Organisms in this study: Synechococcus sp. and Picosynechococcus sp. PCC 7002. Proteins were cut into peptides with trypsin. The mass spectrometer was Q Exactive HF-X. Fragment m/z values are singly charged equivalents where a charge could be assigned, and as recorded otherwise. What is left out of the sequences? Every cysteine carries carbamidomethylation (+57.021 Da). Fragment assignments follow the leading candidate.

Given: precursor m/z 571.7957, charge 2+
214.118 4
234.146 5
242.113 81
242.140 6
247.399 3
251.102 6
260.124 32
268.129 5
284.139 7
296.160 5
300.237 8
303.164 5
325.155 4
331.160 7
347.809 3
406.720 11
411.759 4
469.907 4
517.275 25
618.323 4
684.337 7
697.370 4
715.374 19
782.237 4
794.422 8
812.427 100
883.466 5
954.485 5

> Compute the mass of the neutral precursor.
It is 1141.577 Da, since (m/z − 1.00728) × 2 gives that value.

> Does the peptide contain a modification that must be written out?
No modifications to list.

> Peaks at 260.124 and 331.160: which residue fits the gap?
They sit 71.036 apart, and that matches alanine (A) (residue mass 71.037).

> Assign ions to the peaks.
234.146: y2 | 517.275: y4 | 618.323: y5 | 715.374: y6 | 812.427: y7 | 406.720: y7^2+ | 883.466: y8 | 260.124: b3 | 331.160: b4 | 697.370: y6-18 | 794.422: y7-18 | 242.113: b3-18 | 303.164: a4 | 284.139: int. PW | 296.160: int. PPT

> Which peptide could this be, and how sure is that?
STAAPPTPWSK
How sure: 99%

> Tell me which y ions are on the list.
y2, y4, y5, y6, y7 and y8.

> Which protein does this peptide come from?
Carboxysome assembly protein CcmM (ccmM, O30711, Picosynechococcus sp.), residues 5 to 15.